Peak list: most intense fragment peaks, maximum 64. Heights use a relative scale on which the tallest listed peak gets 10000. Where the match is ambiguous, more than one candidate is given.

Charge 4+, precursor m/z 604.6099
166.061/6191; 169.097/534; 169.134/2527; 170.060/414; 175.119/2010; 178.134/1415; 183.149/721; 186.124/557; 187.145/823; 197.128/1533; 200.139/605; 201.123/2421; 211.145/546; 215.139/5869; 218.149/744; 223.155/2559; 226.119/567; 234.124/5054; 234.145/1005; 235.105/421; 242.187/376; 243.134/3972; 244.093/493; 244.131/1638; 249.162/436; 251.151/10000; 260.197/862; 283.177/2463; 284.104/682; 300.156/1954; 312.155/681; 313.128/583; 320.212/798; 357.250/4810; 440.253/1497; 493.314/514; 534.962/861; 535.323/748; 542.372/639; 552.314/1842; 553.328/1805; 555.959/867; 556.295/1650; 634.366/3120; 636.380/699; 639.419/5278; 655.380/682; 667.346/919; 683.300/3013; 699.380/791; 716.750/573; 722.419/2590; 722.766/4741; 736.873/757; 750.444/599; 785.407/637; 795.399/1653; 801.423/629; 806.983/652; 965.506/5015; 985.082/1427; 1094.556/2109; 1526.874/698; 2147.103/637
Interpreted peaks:
| m/z | ion |
|---|---|
| 251.151 | b2 |
| 639.419 | y6 |
| 357.250 | y3 |
| 722.419 | y20+++ |
| 223.155 | a2 |
| 283.177 | internal-PGK |
| 440.253 | internal-PVDK |
| 985.082 | y18++ |
| 260.197 | y2 |
| 320.212 | y6++ |
| 312.155 | internal-PVD |
| 806.983 | y15++ |
| 542.372 | y5 |
| 226.119 | internal-APG |
| 493.314 | internal-PGKPL |
| 242.187 | y2-H2O |
Ranked matches:
* IHPVDKLTIQGLKDFAPGKPLK, 90%
Formula: C113H187N29O29
Precursor mass error: +2.3 ppm
Cleavages seen: 7 of 21
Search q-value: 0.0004
From protein: Aconitate hydratase, mitochondrial (Aco2, Q99KI0)
Residues: 718-739
Species: Mus musculus
Precursor neutral mass: 2414.410 Da
Stretches of unproven order: I1-H2, P3-V4, D5-L7, T8-A16, G18-K19, L21-K22

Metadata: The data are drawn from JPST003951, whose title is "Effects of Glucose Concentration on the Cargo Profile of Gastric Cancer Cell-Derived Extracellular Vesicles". Organism(s): Mus musculus. The sample: strain: GAN-KP gastric cancer cells; material: extracellular vesicles from conditioned medium. Peptides were generated by digestion with trypsin. The instrument was Q Exactive.